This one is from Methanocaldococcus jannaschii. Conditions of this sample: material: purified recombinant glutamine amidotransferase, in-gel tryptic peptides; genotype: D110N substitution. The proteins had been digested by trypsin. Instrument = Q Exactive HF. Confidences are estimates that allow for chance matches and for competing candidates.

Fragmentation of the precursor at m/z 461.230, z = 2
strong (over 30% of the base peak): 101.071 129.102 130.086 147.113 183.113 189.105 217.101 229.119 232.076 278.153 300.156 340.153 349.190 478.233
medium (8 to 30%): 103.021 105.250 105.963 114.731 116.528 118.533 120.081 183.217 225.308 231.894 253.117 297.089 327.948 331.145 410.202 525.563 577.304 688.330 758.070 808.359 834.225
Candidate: ICQVEAMK
Chance of being right: 99%
Mods: none
Elemental formula: C38H68N10O12S2
Explained intensity: 64%
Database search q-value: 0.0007
From protein: GMP synthase [glutamine-hydrolyzing] subunit A (guaAA, Q58970)
Measured neutral mass: 920.445 Da
Specificity: one end was not made by the enzyme
Order not shown by the fragments: I1-C2
Annotated peaks:
Imm-Q: 101.071
y1-H2O: 129.102
y1-NH3: 130.086
y1: 147.113
a2: 189.105
b2: 217.101
int VE: 229.119
int CQ: 232.076
y2: 278.153
int VEA: 300.156
int CQV: 331.145
y3: 349.190
y4: 478.233
y5: 577.304
y6-NH3: 688.330